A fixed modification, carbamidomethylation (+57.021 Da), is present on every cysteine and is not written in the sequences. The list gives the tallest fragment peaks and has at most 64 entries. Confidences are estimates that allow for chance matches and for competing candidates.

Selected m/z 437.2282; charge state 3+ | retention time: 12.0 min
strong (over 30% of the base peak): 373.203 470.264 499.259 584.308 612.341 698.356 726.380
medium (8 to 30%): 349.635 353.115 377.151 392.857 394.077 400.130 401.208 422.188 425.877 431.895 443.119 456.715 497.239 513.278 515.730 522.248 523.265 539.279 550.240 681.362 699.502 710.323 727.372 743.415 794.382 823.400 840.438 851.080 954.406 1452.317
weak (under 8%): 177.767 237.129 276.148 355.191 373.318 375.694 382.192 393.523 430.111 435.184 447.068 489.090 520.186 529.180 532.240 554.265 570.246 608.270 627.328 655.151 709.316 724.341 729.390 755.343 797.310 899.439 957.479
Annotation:
373.203  y3
470.264  y4
584.308  y5
698.356  y6
237.129  b2
499.259  b4
612.341  b5
726.380  b6
840.438  b7
355.191  y3-H2O
382.192  b3-H2O
823.400  b7-NH3
513.278  HYVL internal
Sequence: VHYVLNNPPEK
Match confidence: 95%
Mods: none
Chemical formula: C60H92N16O17
Theoretical neutral mass: 1308.6826 Da
Error: -15.1 ppm
Bond coverage: 6 of 10
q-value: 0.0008
Organism: Periconia digitata
Measured neutral mass: 1308.663 Da

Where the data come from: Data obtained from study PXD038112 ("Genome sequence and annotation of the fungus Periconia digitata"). Sample: Periconia digitata. The sample: strain: Y3 (CNCM I-4278); material: mycelium. Proteolysis was carried out with trypsin. The peptides were measured on timsTOF Pro.